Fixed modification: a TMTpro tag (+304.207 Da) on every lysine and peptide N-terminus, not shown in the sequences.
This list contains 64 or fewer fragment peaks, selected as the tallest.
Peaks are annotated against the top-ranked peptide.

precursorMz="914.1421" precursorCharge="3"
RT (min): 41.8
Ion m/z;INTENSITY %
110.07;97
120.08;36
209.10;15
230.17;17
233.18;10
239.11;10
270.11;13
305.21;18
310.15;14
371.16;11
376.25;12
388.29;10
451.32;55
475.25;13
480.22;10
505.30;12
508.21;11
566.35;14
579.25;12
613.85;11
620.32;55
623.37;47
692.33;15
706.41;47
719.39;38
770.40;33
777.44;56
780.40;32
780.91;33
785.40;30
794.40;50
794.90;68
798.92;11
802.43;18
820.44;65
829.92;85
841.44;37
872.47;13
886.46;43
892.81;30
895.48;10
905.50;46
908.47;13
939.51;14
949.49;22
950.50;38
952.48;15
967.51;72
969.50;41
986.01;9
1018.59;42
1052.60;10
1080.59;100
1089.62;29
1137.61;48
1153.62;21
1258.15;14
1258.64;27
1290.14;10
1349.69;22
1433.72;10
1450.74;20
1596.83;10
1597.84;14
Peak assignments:
y1 451.32
y2 566.35
y3 623.37
y4 770.40
y5 841.44
y6 969.50
y8 1153.62
b1 376.25
b2 505.30
b3 620.32
b4 719.39
b5 820.44
b6 967.51
b7 1080.59
b8 1137.61
b10 1349.69
b11 1450.74
b12++ 794.40
b13++ 829.92
b14++ 886.46
b15++ 950.50
b16++ 986.01
y4-CH4SO 706.41
y5-CH4SO 777.44
y6-CH4SO 905.50
y6-NH3 952.48
y7-CH4SO 1018.59
y8-CH4SO 1089.62
y13-CH4SO 1596.83
b5-H2O 802.43
b6-H2O 949.49
b12-H2O++ 785.40
a6 939.51
a7 1052.60
precursor-CH4SO+++ 892.81
precursor-NH3+++ 908.47
internal HA 209.10
internal TH 239.11
internal GPD 270.11
internal THA 310.15
internal GPDT 371.16
Imm-H 110.07
Imm-F 120.08
whole tag 305.21
b12++ iso1 794.90
y13-CH4SO iso1 1597.84
Assignment: AEDVTFIGPDTHAIQAM[+15.9949]GDK
Confidence: secure
Mods: oxidation on M17
Molecular formula: C107[13C]14H192N26[15N]4O39S
Monoisotopic mass: 2739.4035 Da
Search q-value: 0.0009
From protein: Propionyl-CoA carboxylase alpha chain, mitochondrial (Pcca, Q91ZA3)
Protein positions: 154-173
Organism: Mus musculus
Measured neutral mass: 2739.404 Da
Cleavage: one end was not made by the enzyme

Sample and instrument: The sample was taken from Mus musculus. Sample details: extract: streptavidin-enriched biotinylated proteins; fraction: fraction 4. The proteins had been digested by trypsin. Fragmentation by HCD.